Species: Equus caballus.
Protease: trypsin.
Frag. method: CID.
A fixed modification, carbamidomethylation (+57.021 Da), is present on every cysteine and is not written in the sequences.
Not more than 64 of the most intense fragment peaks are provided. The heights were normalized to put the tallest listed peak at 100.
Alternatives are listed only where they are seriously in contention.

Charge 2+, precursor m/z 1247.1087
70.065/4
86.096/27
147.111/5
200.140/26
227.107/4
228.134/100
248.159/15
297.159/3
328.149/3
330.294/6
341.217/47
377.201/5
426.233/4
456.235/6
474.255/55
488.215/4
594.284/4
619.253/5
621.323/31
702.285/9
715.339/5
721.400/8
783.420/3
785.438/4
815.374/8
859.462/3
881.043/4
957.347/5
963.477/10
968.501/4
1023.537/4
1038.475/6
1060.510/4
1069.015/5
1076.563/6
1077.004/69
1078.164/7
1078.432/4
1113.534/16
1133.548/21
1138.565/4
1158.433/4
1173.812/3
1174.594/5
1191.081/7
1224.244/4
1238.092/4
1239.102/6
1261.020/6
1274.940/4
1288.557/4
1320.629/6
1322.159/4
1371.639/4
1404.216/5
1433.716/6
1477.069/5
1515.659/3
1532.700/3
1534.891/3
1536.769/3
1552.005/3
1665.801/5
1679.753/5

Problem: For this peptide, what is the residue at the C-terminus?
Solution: Lysine [K].

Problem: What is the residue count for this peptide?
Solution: The peptide has 21 residues.

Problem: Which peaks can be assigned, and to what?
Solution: 228.134 -> b(2); 1077.004 -> y(18)++; 474.255 -> y(4); 341.217 -> b(3); 621.323 -> y(5); 86.096 -> Imm-L/I; 200.140 -> a(2); 1133.548 -> y(19)++; 248.159 -> y(2); 963.477 -> y(8); 1076.563 -> y(9); 1433.716 -> y(12); 1320.629 -> y(11); 1665.801 -> y(14); 377.201 -> y(3); 147.111 -> y(1); 619.253 -> int(PFDQM); 488.215 -> int(PFDQ); 1060.510 -> b(9); 70.065 -> Imm-P; 328.149 -> int(PET)

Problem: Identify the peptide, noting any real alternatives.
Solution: NIIPFDQMTIEDLNEVFPETK
ID confidence: firm, 99%

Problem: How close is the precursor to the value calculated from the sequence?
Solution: The computed m/z is 1247.1145; the error is therefore -4.7 ppm.

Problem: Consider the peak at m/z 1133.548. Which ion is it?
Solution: The signal at m/z 1133.548 corresponds to y(19)++, namely the last 19 residues (IPFDQMTIEDLNEVFPETK), charge 2+.